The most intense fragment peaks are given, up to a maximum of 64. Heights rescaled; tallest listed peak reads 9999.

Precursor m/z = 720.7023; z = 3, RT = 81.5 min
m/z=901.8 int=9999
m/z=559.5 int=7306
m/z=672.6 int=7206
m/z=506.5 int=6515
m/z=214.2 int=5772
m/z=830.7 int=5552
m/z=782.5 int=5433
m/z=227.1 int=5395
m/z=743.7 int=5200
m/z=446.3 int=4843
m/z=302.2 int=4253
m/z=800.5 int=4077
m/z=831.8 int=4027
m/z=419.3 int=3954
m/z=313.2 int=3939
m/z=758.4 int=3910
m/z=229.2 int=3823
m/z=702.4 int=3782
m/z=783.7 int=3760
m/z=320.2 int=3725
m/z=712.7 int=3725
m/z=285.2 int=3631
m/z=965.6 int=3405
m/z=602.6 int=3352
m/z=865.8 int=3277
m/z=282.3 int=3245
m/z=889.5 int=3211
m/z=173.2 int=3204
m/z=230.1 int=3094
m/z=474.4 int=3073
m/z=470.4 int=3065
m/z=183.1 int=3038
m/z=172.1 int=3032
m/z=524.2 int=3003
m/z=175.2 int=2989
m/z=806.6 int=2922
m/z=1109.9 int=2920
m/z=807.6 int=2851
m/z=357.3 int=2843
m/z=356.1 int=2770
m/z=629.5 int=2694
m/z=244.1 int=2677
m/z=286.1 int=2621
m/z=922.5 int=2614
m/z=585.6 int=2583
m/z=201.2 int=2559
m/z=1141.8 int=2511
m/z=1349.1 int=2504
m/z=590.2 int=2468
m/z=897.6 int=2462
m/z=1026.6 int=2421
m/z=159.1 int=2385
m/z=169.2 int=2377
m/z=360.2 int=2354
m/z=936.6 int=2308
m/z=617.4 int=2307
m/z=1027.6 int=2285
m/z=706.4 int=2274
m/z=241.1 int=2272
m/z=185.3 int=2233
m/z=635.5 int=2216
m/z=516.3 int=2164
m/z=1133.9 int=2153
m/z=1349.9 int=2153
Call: AAAAVSM[Oxidation]GHSGATMASALLTLGR
Estimated confidence: 55%
Also possible: AAAAVSMGHSGATM[Oxidation]ASALLTLGR - 40%
The doubt is over which residue is modified.
Protein: Phosphate acyltransferase (plsX, Q46578); Protein positions: 110-132; Taxon: Deinococcus radiodurans; Precursor neutral mass: 2159.085 Da
Annotated peaks (first sequence): y9 (901.8), y5 (559.5), y6 (672.6), b3 (214.2), y8 (830.7), y7 or y15 2+ (743.7), y4 (446.3), b4 (285.2), y3 2+ (173.2), y1 (175.2), y11 (1133.9)

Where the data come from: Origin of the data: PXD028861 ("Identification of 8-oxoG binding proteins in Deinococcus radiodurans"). Derived from Deinococcus radiodurans R1 = ATCC 13939 = DSM 20539. The sample: strain: R1 (ATCC 13939); material: whole-cell lysate; genotype: wild type; treatment: 8-oxoG-modified RNA bait; medium: TGY; time: harvested at OD600 0.8; extract: RNA affinity pull-down eluate. The peptides result from digestion with trypsin. The peptide ions were fragmented by HCD. The fragment scans are low resolution (about ±0.5 m/z).